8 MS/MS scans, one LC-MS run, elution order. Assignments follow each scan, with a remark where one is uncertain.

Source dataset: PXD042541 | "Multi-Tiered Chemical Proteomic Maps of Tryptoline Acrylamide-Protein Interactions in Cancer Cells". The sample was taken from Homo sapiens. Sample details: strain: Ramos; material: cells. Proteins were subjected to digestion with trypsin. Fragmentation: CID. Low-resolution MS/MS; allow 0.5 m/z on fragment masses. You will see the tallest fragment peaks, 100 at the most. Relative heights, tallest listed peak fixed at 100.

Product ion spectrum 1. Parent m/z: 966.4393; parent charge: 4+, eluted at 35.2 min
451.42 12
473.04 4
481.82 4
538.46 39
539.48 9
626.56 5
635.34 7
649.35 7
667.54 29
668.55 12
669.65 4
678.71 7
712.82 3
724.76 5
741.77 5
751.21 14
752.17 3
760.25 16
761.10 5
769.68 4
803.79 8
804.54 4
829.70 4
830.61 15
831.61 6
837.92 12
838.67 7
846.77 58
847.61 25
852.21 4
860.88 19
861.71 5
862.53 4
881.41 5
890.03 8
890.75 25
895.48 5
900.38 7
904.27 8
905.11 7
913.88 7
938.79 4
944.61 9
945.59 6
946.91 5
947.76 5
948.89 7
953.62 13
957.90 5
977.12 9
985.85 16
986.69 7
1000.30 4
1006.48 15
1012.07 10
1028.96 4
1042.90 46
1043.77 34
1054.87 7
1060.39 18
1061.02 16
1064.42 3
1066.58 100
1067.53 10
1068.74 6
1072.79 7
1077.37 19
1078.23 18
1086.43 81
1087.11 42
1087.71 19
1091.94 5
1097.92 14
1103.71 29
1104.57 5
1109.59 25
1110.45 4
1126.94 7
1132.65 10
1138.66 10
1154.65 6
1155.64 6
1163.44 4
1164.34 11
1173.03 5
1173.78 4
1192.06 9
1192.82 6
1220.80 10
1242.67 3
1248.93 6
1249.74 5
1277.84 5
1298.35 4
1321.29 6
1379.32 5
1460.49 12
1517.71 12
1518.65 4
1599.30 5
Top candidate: (+304.21)-GYN(+0.98)HGQGSYSYSNSYNSPGGGGGSDYNYESK(+304.21) (prob. 65%); (+304.21)-GYNHGQ(+0.98)GSYSYSNSYNSPGGGGGSDYNYESK(+304.21) (prob. 25%)
The doubt is over which residue is modified.
Fragment ions under the best match:
y1	451.42
y2	538.46
y3	667.54
y4	830.61
y5	944.61
y14++	846.77
y15++	890.03
b13++	860.88
b15++	985.85
b16++	1042.90
b17++	1086.43
b20++	1192.06
b21++	1220.80
b23++	1277.84
b24++	1321.29
b26++	1460.49
b15-H2O++	977.12
y2 isotope	539.48
y3 isotope	668.55
y4 isotope	831.61

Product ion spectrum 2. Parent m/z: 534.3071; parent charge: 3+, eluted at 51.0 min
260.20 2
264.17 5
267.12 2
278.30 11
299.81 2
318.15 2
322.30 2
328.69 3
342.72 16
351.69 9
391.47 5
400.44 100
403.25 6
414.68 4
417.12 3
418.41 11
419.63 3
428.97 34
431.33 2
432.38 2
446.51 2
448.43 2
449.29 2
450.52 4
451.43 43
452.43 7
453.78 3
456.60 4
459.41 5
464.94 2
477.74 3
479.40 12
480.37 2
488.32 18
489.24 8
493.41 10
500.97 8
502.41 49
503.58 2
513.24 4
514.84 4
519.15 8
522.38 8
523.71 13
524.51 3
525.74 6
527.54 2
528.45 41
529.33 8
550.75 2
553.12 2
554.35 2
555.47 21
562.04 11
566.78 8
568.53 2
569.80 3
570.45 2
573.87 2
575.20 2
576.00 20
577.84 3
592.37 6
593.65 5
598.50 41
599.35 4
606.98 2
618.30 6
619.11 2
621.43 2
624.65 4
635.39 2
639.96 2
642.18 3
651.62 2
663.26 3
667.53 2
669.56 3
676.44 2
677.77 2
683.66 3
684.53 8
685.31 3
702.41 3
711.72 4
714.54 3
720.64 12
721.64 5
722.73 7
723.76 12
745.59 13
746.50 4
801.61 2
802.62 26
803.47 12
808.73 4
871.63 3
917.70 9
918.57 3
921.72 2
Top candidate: (+304.21)-IHEN(+0.98)GFFK(+304.21) (prob. 99%)
Intensity explained: 61%
Bonds covered: 7 of 7
Fragment ions:
y1	451.43
y2	598.50
y3	745.59
y4	802.62
y5	917.70
y6++	523.71
y7++	592.37
b1	418.41
b2	555.47
b2++	278.30
b3	684.53
b3++	342.72
b4++	400.44
b5++	428.97
b6++	502.41
b7++	576.00
b6-H2O++	493.41
precursor-H2O+++	528.45
y1 isotope	452.43
y2 isotope	599.35
y3 isotope	746.50
y4 isotope	803.47
y5 isotope	918.57

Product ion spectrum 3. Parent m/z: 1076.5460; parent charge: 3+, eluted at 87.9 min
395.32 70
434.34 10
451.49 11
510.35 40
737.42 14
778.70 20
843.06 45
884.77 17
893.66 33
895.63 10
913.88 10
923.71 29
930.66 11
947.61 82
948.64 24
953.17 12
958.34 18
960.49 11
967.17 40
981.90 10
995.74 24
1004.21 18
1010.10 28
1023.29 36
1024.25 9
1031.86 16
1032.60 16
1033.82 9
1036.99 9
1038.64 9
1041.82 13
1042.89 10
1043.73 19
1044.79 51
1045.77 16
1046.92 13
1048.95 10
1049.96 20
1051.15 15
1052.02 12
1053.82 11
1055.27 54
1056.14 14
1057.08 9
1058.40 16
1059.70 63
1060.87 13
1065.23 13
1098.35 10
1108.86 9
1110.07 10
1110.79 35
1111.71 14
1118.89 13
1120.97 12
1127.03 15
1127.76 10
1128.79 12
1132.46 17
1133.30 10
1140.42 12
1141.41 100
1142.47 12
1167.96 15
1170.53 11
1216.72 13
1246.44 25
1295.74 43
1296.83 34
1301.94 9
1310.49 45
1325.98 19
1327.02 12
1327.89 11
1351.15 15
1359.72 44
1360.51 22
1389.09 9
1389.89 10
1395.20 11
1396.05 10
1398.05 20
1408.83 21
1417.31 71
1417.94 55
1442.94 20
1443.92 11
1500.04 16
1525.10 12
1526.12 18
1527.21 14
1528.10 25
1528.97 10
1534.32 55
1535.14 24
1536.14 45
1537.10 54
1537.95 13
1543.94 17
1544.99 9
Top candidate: (+304.21)-EGK(+304.21)PFC(+57.02)NNETFGQYPLQVN(+0.98)GYR (prob. 98%)
Intensity explained: 43%
Bonds covered: 13 of 21
Fragment ions:
y3	395.32
y4	510.35
y6	737.42
y8	947.61
y9	1110.79
y11	1295.74
y13	1543.94
y21++	1398.05
b1	434.34
b3	923.71
b8++	778.70
b9++	843.06
b10++	893.66
b11++	967.17
b12++	995.74
b13++	1059.70
b14++	1141.41
b16++	1246.44
b17++	1310.49
b18++	1359.72
b19++	1417.31
y8 isotope	948.64
y9 isotope	1111.71
y11 isotope	1296.83
y13 isotope	1544.99

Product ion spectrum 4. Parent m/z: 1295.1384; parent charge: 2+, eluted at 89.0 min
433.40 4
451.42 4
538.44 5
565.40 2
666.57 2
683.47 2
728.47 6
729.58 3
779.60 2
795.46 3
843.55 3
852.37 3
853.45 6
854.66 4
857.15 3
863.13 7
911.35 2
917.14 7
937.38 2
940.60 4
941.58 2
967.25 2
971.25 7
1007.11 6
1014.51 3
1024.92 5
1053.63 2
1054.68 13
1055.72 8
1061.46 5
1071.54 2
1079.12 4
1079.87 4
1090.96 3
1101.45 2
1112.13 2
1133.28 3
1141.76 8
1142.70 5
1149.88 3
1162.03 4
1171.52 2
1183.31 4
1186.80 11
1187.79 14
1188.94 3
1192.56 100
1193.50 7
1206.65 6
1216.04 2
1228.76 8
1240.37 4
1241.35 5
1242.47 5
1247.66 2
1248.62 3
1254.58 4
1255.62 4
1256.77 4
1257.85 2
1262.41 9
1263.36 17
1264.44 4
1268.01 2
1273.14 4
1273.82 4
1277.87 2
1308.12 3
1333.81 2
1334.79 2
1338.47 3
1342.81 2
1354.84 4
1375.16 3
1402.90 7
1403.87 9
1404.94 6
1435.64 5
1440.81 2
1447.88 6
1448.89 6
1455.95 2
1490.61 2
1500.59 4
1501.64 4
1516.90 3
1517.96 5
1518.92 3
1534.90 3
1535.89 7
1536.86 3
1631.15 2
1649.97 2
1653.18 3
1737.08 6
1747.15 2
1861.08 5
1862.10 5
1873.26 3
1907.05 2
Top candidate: (+304.21)-QSYGLSMDFNSPN(+0.98)DYNK(+304.21) (prob. 55%); (+304.21)-QSYGLSMDFNSPNDYNK(+304.21) isolated at M+1 (prob. 25%); (+304.21)-QSYGLSMDFN(+0.98)SPNDYNK(+304.21) (prob. 10%)
A deamidated peptide is hard to tell from a heavier isotope of the unmodified one.
Fragment ions under the best match:
y1	451.42
y2	565.40
y3	728.47
y4	843.55
y8	1256.77
y9	1403.87
y11	1649.97
y12	1737.08
y14	1907.05
b3	683.47
b8	1186.80
b9	1333.81
b10	1447.88
b11	1534.90
b13	1747.15
b3-NH3	666.57
b7-H2O	1053.63
b7-NH3	1054.68
b11-H2O	1516.90
b11-NH3	1517.96
y3 isotope	729.58
y8 isotope	1257.85
b9 isotope	1334.79
y9 isotope	1404.94
b10 isotope	1448.89

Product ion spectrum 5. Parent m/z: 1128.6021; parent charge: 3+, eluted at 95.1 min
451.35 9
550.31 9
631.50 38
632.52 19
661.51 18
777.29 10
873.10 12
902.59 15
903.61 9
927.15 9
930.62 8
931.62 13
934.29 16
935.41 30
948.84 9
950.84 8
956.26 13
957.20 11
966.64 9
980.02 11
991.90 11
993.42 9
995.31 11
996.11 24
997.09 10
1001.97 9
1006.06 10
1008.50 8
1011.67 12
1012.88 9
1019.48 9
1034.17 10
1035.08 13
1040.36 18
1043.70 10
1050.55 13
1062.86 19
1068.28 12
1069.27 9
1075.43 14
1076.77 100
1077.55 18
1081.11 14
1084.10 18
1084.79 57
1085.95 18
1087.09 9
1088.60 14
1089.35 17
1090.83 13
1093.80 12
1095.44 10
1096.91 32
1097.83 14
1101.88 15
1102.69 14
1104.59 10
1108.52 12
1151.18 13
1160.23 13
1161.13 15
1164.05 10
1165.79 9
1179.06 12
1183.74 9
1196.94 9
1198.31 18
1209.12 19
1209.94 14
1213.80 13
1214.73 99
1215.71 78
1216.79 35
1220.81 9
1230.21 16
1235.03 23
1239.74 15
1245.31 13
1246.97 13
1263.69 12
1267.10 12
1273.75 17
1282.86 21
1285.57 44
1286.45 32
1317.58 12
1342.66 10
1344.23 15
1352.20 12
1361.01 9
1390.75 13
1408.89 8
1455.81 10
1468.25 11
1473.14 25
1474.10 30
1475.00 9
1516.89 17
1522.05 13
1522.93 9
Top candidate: (+304.21)-NLVPTTPGESTAPAQVSTLPQ(+0.98)SPAALSSSNR (prob. 25%); (+304.21)-NLVPTTPGESTAPAQVSTLPQSPAALSSSNR isolated at M+1 (prob. 10%); (+304.21)-NLVPTTPGESTAPAQVSTLPQSPAALSSSN(+0.98)R (prob. 10%); something unlisted (prob. 55%)
A deamidated peptide is hard to tell from a heavier isotope of the unmodified one.
Fragment ions under the best match:
y5	550.31
y9	902.59
y15	1516.89
b3	631.50
b6	930.62
b8	1084.79
b9	1213.80
b21++	1198.31
b3 isotope	632.52
y9 isotope	903.61
b8 isotope	1085.95

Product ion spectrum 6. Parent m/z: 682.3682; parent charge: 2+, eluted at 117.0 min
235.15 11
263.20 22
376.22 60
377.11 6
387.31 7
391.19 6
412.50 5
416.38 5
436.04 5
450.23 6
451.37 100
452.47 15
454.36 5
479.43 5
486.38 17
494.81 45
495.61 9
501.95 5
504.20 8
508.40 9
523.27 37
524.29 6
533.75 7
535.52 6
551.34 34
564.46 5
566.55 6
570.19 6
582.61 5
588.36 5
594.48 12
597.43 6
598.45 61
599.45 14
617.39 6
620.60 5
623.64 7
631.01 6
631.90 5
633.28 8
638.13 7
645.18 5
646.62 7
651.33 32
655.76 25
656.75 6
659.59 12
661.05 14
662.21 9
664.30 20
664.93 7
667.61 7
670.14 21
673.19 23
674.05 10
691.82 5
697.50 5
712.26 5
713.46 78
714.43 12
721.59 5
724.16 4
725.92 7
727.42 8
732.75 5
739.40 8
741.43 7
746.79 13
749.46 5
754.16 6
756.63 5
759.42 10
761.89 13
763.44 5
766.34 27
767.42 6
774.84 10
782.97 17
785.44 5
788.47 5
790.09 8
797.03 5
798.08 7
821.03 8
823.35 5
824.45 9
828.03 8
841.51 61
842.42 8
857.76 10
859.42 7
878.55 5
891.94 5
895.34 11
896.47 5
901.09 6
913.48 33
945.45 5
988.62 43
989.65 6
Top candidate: DFLFQDFK(+304.21) (prob. 99%)
Intensity explained: 56%
Bonds covered: 6 of 7
Fragment ions:
y1	451.37
y2	598.45
y3	713.46
y4	841.51
y5	988.62
y5++	494.81
y6++	551.34
b2	263.20
b3	376.22
b4	523.27
b5	651.33
b6	766.34
b7	913.48
y4-NH3	824.45
b5-H2O	633.28
b7-H2O	895.34
a2	235.15
b3 isotope	377.11
y1 isotope	452.47
b4 isotope	524.29
y2 isotope	599.45
y3 isotope	714.43
b6 isotope	767.42
y4 isotope	842.42
y5 isotope	989.65

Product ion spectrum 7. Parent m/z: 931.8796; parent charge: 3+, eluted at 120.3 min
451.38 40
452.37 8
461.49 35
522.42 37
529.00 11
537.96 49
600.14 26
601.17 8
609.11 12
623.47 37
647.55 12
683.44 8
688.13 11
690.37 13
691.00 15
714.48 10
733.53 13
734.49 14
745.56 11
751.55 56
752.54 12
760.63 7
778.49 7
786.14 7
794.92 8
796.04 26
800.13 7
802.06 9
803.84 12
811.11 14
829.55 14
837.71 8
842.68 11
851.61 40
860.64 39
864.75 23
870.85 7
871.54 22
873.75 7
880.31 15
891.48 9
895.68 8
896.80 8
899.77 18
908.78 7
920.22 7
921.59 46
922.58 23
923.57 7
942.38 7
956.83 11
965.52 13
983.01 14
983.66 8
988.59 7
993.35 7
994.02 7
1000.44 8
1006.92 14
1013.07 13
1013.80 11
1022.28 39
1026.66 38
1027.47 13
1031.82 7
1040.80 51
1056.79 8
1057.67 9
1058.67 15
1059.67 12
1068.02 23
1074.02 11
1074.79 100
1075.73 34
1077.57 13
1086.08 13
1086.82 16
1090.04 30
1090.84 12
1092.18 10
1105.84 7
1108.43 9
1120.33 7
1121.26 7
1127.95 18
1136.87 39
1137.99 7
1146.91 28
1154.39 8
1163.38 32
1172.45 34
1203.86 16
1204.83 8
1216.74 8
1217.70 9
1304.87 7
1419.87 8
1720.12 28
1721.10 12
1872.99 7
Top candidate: ISDSVLVDIK(+304.21)DTEPLIQTAK(+304.21) (prob. 99%)
Intensity explained: 55%
Bonds covered: 12 of 19
Fragment ions:
y1	451.38
y2	522.42
y3	623.47
y4	751.55
y5	864.75
y7	1074.79
y7++	537.96
y8	1203.86
y9	1304.87
y10	1419.87
y13++	1040.80
y15++	1146.91
b7	714.48
b8	829.55
b10++	688.13
b11++	745.56
b12++	796.04
b13	1720.12
b13++	860.64
b15++	965.52
b16++	1022.28
b17++	1086.08
b18++	1136.87
b19++	1172.45
y4-H2O	733.53
y4-NH3	734.49
y7-H2O	1056.79
y13-H2O++	1031.82
b13-H2O++	851.61
b15-H2O++	956.83
b18-H2O++	1127.95
b19-H2O++	1163.38
y1 isotope	452.37
y4 isotope	752.54
y7 isotope	1075.73
y8 isotope	1204.83
b13 isotope	1721.10

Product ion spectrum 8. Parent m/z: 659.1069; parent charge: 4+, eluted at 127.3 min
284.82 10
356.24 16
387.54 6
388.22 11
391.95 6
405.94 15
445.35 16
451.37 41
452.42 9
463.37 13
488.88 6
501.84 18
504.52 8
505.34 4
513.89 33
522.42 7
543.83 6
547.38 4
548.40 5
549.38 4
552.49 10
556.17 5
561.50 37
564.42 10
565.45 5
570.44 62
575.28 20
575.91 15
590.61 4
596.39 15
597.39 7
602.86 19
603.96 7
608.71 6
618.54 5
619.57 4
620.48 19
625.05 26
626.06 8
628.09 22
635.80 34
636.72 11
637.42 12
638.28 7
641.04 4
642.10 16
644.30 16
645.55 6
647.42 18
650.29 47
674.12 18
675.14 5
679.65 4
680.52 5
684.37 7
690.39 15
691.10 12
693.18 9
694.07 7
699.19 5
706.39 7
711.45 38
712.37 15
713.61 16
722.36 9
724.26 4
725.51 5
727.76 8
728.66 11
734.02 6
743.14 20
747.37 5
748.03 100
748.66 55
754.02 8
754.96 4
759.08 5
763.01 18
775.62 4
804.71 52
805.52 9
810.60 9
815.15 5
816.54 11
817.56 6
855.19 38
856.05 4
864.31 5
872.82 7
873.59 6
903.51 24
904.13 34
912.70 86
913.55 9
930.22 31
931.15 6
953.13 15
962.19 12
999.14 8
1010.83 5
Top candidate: K(+304.21)YDVDTLDMVFLDHWK(+304.21) (prob. 98%)
Intensity explained: 48%
Bonds covered: 13 of 15
Fragment ions:
y1	451.37
y2	637.42
y4++	445.35
y5++	501.84
y6++	575.28
y7++	625.05
y8++	690.39
y9++	748.03
y10++	804.71
y11++	855.19
y12++	912.70
y13++	962.19
b2	596.39
b3	711.45
b3++	356.24
b4	810.60
b4++	405.94
b5++	463.37
b6++	513.89
b8++	628.09
b10++	743.14
b11++	816.54
b14++	999.14
b7++ or y11+++	570.44
y1 isotope	452.42
b2 isotope	597.39
b3 isotope	712.37